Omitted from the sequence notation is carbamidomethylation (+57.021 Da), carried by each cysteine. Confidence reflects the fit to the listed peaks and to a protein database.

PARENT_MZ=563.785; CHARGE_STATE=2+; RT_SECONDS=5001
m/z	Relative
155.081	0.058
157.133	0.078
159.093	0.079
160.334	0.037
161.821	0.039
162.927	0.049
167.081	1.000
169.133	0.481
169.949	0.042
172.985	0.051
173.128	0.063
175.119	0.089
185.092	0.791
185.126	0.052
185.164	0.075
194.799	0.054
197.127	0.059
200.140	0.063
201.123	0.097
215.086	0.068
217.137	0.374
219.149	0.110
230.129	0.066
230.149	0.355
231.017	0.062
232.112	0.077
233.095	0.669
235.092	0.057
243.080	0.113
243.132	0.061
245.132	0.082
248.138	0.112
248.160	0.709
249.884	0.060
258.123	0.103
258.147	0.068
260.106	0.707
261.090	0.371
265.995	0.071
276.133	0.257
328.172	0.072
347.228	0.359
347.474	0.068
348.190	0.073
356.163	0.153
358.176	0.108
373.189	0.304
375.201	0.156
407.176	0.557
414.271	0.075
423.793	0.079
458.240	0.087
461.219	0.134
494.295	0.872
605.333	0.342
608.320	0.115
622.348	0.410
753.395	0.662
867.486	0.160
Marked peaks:
ion	m/z
y2 +TK	248.160
y3 +V	347.228
y4 +F	494.295
y6 +MQ	753.395
b2 +EM	261.090
y2-H2O	230.149
y5-NH3	605.333
b2-H2O	243.080
b3-H2O	356.163
a2	233.095
internal FVT	348.190
internal LMQ	373.189
internal QFV	375.201
internal MQF	407.176
Best match: EMLMQFVTK, high, 99%
PTMs: none; Formula: C50H83N11O14S2; Theoretical neutral mass: 1125.5562 Da; Backbone bonds with an ion: 5 of 8; Neutral mass: 1125.555 Da; Stretches of unproven order: E1-M2, M4-Q5, T8-K9

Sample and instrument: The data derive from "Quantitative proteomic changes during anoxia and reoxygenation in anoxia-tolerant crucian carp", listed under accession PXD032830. Conditions of this sample: organism: Carassius carassius. The peptides come from proteins digested with trypsin. The mass spectrometer was Q Exactive.